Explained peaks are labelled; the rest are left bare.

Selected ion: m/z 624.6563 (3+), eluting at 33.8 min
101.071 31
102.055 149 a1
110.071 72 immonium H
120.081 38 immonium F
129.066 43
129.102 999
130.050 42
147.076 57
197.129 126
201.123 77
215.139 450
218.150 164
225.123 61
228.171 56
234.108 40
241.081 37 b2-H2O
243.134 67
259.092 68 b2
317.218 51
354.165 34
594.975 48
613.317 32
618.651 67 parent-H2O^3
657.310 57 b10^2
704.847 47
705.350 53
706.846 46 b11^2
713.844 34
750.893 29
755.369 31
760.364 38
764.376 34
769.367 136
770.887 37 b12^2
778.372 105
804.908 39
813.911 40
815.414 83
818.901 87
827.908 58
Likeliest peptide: EEFKRHVEEEVKAKN
Confidence in the match: 0.90
Mods: none | Chemical formula: C81H130N24O27 | Calculated monoisotopic mass: 1870.9537 Da | Share of listed intensity explained: 15% | Bonds covered: 4 of 14 | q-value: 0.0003 | Measured neutral mass: 1870.947 Da

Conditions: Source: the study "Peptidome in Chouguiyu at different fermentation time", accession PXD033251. The sample was sourced from Siniperca chuatsi. Sample conditions: material: fermented fish (Chouguiyu); treatment: spontaneous fermentation; time: 8 days fermentation; extract: peptide extract (0.01 M HCl, ethanol deproteinised). Protease: none. Instrument: Q Exactive HF, HCD.